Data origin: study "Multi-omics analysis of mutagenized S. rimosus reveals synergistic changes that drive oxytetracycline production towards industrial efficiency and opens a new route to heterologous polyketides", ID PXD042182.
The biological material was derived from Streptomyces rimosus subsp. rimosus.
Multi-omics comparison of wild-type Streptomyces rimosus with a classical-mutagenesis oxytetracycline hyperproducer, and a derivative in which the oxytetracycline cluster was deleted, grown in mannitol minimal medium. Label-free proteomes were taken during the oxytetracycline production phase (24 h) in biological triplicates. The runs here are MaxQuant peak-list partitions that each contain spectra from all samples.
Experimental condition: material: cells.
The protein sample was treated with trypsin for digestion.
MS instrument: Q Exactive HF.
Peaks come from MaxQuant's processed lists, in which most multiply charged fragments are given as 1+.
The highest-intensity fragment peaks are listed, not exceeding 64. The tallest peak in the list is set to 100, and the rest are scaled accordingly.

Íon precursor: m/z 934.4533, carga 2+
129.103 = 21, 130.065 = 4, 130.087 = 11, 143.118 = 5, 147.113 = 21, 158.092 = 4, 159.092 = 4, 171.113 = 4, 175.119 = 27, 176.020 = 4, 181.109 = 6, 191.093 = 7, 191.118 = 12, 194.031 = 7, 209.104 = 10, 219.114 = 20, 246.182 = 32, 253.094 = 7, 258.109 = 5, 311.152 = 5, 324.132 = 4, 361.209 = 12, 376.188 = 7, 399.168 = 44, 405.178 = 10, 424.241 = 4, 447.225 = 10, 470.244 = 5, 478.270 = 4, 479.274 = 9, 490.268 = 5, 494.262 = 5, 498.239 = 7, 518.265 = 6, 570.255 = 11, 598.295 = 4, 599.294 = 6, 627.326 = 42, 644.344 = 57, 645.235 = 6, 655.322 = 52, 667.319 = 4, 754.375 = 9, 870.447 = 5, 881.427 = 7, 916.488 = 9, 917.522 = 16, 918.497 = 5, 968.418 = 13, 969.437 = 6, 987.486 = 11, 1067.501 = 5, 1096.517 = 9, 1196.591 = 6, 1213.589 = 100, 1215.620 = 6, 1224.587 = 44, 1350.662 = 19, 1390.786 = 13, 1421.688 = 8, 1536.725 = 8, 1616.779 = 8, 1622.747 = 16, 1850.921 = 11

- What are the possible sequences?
  AFIDAHPESQQPWDVK - almost certain, 99%

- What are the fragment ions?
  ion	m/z
y1-H2O	129.103
y1-NH3	130.087
y1	147.113
Imm-W	159.092
int. AH-CO	181.109
a2	191.118
int. AH	209.104
b2	219.114
y2	246.182
int. DAH	324.132
y3	361.209
int. FID	376.188
int. PWD	399.168
b4	447.225
a5	490.268
int. PWDV	498.239
b5	518.265
int. PESQQ	570.255
y10-H2O++	598.295
y5-NH3	627.326
y5	644.344
b6	655.322
y11-NH3++	667.319
b8	881.427
y8	987.486
b10	1096.517
y10	1213.589
b11	1224.587
y11	1350.662
y12	1421.688
y13	1536.725
b14	1622.747

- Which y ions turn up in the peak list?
  y1, y2, y3, y5, y8, y10, y11, y12 and y13.